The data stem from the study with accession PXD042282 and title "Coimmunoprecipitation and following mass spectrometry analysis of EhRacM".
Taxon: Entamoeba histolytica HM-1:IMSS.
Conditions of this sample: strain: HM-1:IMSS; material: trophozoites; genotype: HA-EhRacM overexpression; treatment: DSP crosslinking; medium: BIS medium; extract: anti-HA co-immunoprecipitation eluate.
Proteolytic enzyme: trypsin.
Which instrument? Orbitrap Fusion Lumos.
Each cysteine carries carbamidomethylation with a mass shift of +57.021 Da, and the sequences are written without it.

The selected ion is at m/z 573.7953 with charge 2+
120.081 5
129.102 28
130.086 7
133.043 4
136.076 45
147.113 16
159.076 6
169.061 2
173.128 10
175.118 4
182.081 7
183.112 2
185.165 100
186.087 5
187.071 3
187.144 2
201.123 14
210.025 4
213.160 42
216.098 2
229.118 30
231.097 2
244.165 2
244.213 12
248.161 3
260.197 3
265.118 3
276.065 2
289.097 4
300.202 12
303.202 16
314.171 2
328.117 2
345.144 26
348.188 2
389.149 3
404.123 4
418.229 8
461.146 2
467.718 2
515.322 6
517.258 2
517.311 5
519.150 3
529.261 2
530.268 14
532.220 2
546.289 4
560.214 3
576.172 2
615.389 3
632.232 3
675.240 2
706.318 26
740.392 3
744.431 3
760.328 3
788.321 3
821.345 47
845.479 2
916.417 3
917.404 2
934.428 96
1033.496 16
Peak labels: y1 +K = 147.11 | y3 +GV = 303.20 | y4 +D = 418.23 | y5 +Q = 546.29 | y6 +C = 706.32 | y7 +D = 821.35 | y8 +L = 934.43 | y8²⁺ = 467.72 | y9 +V = 1033.50 | y9²⁺ = 517.26 | b2 +IV = 213.16 | y1-H2O = 129.10 | y1-NH3 = 130.09 | y5-NH3 = 529.26 | y8-H2O = 916.42 | y8-NH3 = 917.40 | a2 = 185.17 | internal LD-CO = 201.12 | internal LD = 229.12 | internal DC = 276.07 | internal CQ = 289.10 | internal LDC = 389.15 | internal DCQ = 404.12 | internal CQDG = 461.15 | internal DCQD = 519.15 | C(cam) immonium = 133.04
Plausible peptides:
#1 IVLDCQDGVK 99%
Mods: only the fixed ones
Elemental formula: C48H83N13O17S
Calculated monoisotopic mass: 1145.5751 Da
Precursor mass error: +0.9 ppm
Cleavages seen: 8 of 9
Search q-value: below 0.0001
Protein: Glucosamine 6-phosphate N-acetyltransferase (EHI_186340, C4LVN5)
Taxon: Entamoeba histolytica
Residues the ladder does not order: G8-V9